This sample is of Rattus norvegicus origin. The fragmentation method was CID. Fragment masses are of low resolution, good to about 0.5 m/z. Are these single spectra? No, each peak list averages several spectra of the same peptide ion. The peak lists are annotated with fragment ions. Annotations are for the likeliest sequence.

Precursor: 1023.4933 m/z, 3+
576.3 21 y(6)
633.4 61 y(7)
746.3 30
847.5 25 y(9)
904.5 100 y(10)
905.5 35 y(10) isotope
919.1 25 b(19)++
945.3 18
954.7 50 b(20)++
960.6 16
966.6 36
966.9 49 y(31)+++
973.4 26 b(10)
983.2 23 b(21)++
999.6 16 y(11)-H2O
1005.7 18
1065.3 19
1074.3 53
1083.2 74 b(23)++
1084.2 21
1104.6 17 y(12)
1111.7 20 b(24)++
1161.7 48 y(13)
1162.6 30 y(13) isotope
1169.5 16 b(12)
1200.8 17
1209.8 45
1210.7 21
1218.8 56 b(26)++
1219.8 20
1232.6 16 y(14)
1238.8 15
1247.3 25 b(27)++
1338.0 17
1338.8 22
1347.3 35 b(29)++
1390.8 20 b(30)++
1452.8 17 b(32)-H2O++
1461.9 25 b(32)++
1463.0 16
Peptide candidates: {"GNPESSGKTDPVSSFSSGDAGSLGTLGSLSAAK": "probable"}
Modified residues: none
Bonds covered: 13 of 32
Order not fixed by the main ion series: G1-N2, P3-D10, P11-V12, S13-D19, S22-L23, T25-L26, S28-L29